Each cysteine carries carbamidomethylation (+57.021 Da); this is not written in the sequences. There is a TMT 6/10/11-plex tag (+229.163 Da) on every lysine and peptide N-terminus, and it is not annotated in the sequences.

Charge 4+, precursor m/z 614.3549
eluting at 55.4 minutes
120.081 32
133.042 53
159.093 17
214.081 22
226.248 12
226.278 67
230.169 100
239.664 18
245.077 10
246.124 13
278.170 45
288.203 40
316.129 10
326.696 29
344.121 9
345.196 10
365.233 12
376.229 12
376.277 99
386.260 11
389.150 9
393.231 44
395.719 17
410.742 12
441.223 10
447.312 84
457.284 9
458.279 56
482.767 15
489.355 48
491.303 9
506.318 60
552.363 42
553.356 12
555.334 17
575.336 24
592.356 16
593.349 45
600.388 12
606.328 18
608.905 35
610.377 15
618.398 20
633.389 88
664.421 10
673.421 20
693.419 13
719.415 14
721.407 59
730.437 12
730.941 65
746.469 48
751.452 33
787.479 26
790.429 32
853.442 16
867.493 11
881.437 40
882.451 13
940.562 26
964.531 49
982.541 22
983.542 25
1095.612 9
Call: YISQCIDEIKQELK
How sure: high, 99%
PTMs: only the fixed ones | Calculated mass: 2453.3808 Da | Neutral mass: 2453.390 Da | Order not shown by the fragments: none
Labelled peaks: imm. C(cam) = 133.04, whole tag = 230.17, a1 = 365.23, y1 = 376.28, internal CID = 389.15, b1 = 393.23, y2 = 489.36, b2 = 506.32, y5++ = 552.36, b3-H2O = 575.34, b3 = 593.35, y3-H2O = 600.39, y6++ = 608.91, y3 = 618.40, y7-H2O++ = 664.42, y7++ = 673.42, b4 = 721.41, y8++ = 730.94, y4 = 746.47, y9++ = 787.48, a5 = 853.44, y10++ = 867.49, b5 = 881.44

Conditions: The biological source of the sample is Homo sapiens. Experimental condition: strain: SaOS-2; material: osteosarcoma cells; tmt mix: MST4 overexpression and empty vector control, three replicates each. Protein digestion was performed with trypsin. Fragmentation was carried out by HCD, with Orbitrap Fusion as the instrument.